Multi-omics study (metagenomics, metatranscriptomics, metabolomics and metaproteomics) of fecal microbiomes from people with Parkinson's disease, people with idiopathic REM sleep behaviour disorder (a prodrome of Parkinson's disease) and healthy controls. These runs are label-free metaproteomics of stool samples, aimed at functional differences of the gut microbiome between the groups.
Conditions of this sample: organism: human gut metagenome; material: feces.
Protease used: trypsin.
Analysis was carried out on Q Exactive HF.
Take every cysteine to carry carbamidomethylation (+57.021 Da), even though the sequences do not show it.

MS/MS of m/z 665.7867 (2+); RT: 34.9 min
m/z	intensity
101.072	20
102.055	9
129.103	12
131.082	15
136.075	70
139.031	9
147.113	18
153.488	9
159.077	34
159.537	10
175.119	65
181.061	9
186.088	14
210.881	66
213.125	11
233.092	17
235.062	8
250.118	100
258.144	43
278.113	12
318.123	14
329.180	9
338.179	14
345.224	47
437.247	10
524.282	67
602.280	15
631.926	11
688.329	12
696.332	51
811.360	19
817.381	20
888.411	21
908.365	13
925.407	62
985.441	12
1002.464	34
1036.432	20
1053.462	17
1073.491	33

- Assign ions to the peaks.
  Imm-Q 101.072
Imm-Y 136.075
y1 175.119
a2 250.118
b2 278.113
y2 338.179
y3 437.247
y4 524.282
y6 696.332
y7 811.360
y8-NH3 908.365
y8 925.407
y9-NH3 1036.432
y9 1053.462

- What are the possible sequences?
  NYQNDGDSVYR (confidence 99%)

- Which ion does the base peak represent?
  Ion: a2. m/z: 250.118. Corresponds to the first 2 residues (NY), charge 1+, minus CO.

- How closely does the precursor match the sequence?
  Error in ppm: +0.2 (calculated m/z 665.7866).

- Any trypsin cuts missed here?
  No site was missed.

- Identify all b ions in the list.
  b2.